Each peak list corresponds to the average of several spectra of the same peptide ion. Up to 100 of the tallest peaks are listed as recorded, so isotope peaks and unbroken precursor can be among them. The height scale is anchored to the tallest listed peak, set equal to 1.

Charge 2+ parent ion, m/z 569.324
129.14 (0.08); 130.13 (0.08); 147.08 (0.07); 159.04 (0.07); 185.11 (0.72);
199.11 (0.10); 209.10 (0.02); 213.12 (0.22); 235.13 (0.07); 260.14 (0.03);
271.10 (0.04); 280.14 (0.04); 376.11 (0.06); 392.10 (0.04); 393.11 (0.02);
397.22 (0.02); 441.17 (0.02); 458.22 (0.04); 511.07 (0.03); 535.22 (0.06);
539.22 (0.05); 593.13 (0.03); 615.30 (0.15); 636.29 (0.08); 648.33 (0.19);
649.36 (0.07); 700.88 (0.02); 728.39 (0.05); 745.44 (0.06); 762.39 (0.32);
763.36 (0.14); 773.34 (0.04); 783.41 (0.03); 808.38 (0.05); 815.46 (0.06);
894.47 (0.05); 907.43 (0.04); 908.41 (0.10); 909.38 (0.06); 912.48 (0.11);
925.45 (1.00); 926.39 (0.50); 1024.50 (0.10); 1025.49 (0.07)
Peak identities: y5 (648.33), y6 (762.39), y7 (925.45), y8 (1024.50), b2 (213.12), b3 (376.11), y2-NH3 (271.10), y6-NH3 (745.44), y7-H2O (907.43), y7-NH3 (908.41), a2 (185.11), y5 M+1 (649.36), y6 M+1 (763.36), y7-NH3 M+1 (909.38), y7 M+1 (926.39), y8 M+1 (1025.49)
Candidate: LVYNNFVLR (prob. 99%)
PTMs: none | Chemical formula: C54H84N14O13 | Bonds covered: 4 of 8 | Stretches of unproven order: N5-R9

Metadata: This one is from Zea mays. The method of fragmentation was HCD. Expect fragment mass errors of up to 0.5 m/z.